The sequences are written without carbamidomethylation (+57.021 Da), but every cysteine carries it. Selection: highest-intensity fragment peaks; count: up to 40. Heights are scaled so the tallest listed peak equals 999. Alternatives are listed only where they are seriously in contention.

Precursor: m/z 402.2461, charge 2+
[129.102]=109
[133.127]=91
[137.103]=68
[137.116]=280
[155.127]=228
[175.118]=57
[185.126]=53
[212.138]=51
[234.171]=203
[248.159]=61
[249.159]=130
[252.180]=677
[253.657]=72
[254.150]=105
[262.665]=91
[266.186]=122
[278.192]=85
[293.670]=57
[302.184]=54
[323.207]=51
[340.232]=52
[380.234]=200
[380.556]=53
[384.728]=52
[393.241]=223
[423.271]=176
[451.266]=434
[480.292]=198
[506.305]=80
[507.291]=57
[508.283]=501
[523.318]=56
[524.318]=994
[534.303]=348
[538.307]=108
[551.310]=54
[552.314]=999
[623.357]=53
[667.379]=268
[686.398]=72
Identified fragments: 155.127 y1+ +K[Label:13C(6)15N(2)], 252.180 y2+ +P, 538.307 y5+ +GQT, 266.186 b2+ +VR[Label:13C(6)15N(4)], 323.207 b3+ +G, 451.266 b4+ +Q, 552.314 b5+ +T, 137.116 y1-H2O+, 234.171 y2-H2O+, 249.159 b2-NH3+, 534.303 b5-H2O+, 423.271 a4+, 524.318 a5+, 393.241 p-H2O++
Match: VR[Label:13C(6)15N(4)]GQTPK[Label:13C(6)15N(2)]
Assignment confidence: 0.99
Monoisotopic mass: 802.4780 Da | Cleavages seen: 5 of 6 | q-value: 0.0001 | Protein match: Ubiquitin-like FUBI-ribosomal protein eS30 fusion protein (FAU, P62861) | Location: 86-92 | Taxon: Homo sapiens | Neutral mass: 802.478 Da

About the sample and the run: Source organism: Homo sapiens. Sample details: strain: HEK293T; material: cells; extract: FLAG pull-down of PP7-tagged RNA. The peptides come from proteins digested with trypsin. The peptide ions were fragmented by HCD; the mass spectrometer was Orbitrap Fusion.